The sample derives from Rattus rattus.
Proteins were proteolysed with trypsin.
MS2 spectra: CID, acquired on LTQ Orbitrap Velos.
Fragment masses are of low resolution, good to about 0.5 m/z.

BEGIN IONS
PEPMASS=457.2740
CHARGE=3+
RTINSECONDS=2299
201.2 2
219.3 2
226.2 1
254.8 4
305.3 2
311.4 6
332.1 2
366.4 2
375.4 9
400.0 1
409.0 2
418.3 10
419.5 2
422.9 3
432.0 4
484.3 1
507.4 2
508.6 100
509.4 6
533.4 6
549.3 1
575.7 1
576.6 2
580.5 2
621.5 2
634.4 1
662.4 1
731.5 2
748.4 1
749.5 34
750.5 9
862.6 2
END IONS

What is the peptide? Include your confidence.
[iTRAQ8plex]-IDTDLGK[iTRAQ8plex] (0.99)

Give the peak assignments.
{"254.8": "y_2^2", "311.4": "y_3^2", "375.4": "b_4^2", "418.3": "b_1", "419.5": "b_1+i", "422.9": "b_5-18^2", "432.0": "b_5^2", "508.6": "y_2", "509.4": "y_2+i", "533.4": "b_2", "621.5": "y_3", "749.5": "b_4", "750.5": "b_4+i", "862.6": "b_5"}

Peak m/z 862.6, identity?
The peak at m/z 862.6 is the ion b_5, which here means the first 5 residues (IDTDL), charge 1+.

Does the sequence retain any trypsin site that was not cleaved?
Zero.

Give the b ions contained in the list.
b1, b2, b4 and b5.